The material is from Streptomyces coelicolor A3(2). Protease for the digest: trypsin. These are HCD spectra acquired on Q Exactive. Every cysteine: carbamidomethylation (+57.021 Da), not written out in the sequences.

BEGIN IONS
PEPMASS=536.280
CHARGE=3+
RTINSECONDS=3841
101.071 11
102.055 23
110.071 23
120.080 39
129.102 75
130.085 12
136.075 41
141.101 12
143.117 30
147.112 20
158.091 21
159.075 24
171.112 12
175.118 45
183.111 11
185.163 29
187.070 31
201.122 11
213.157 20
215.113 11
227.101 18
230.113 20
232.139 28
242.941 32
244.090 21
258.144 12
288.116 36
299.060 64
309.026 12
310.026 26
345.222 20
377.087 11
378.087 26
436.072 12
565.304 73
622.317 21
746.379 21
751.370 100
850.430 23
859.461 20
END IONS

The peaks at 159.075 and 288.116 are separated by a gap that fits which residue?
Difference 129.041, in line with glutamate (E) (residue mass 129.043).

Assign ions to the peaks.
imm(E) (102.055), imm(Y) (136.075), y1-17 (158.091), b2 (159.075), y1 (175.118), y2-17 (215.113), y2 (232.139), internal-GEG (244.090), internal-SVA (258.144), b3 (288.116), y3 (345.222), y5 (565.304), y7 (751.370), y8 (850.430)

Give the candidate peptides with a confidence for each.
TGEVLSVAVGEGYLGR (probable)

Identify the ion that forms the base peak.
You are looking at y7 at m/z 751.370, which corresponds to the last 7 residues (GEGYLGR), charge 1+.